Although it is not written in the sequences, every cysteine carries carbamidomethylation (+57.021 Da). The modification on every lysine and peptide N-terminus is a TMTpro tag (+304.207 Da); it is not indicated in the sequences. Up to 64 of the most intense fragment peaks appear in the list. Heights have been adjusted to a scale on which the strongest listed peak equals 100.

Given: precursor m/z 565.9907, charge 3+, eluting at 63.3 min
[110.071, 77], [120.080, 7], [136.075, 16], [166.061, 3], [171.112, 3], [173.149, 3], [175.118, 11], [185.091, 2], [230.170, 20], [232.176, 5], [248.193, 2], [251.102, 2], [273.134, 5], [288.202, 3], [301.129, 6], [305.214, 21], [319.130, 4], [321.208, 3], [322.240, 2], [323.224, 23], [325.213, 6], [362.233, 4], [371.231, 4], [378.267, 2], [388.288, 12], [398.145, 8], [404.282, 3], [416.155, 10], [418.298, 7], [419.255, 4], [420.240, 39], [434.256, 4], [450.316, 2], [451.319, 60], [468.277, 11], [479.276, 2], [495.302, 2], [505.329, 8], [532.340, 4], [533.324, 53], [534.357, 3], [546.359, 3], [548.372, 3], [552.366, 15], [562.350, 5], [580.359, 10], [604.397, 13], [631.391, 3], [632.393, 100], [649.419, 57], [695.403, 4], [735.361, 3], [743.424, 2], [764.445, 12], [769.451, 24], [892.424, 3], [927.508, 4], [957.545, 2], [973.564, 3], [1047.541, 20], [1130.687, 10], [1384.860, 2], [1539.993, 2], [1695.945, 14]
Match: DIVHYDPTK
How sure: 0.99
Mods: only the fixed ones
Calculated mass: 1694.9489 Da
Backbone bonds with an ion: 8 of 8
Species: Mus musculus
Assignments: Imm-H at 110.071, Imm-Y at 136.075, internal-HY-CO at 273.134, internal-HY at 301.129, whole tag at 305.214, y3++ at 325.213, internal-HYD at 416.155, b1 at 420.240, y1 at 451.319, a2 at 505.329, b2 at 533.324, y2-H2O at 534.357, y2 at 552.366, a3 at 604.397, b3 at 632.393, y3 at 649.419, y4 at 764.445, b4 at 769.451, y5 at 927.508, b6 at 1047.541, parent at 1695.945

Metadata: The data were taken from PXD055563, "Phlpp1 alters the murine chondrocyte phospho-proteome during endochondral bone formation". The sample derives from Mus musculus. Sample details: material: chondrocytes; extract: total protein (unenriched); fraction: 02. Proteins were subjected to digestion with trypsin. Mass spectrometer used: Orbitrap Fusion Lumos.